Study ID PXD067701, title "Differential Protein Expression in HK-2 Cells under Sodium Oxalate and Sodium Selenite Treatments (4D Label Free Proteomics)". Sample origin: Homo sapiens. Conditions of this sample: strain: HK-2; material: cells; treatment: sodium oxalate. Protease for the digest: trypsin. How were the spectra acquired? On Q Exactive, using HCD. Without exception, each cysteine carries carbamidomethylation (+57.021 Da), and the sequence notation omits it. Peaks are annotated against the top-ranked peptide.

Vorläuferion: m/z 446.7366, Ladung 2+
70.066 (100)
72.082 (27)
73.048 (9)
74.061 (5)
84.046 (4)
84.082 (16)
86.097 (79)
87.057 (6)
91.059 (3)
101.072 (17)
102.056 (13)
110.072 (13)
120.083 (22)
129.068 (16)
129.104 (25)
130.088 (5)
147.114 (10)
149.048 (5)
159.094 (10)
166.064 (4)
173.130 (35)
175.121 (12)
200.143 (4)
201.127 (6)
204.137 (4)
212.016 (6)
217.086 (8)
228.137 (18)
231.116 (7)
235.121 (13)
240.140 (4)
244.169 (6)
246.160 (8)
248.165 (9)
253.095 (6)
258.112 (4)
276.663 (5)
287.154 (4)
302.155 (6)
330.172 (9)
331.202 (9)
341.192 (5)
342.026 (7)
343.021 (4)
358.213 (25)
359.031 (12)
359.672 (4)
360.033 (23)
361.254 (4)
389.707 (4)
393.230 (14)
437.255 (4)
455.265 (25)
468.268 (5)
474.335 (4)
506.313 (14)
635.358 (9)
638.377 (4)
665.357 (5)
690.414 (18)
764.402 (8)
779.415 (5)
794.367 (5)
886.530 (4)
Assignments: 175.12 y1, 246.16 y2, 393.23 y3, 506.31 y4, 635.36 y5, 764.40 y6, 129.07 b2, 258.11 b3, 101.07 a2, 84.05 imm. E-H2O, 86.10 imm. L/I, 102.06 imm. E, 120.08 imm. F
Top hit: GAEELFAR
Certainty: probable, 90%
Other candidates: none
PTMs: none | Chemical formula: C39H61N11O13 | Calculated mass: 891.4450 Da | Mass error: +15.2 ppm | Protein's organism: Homo sapiens | Measured neutral mass: 891.459 Da | Order not fixed by the main ion series: G1-A2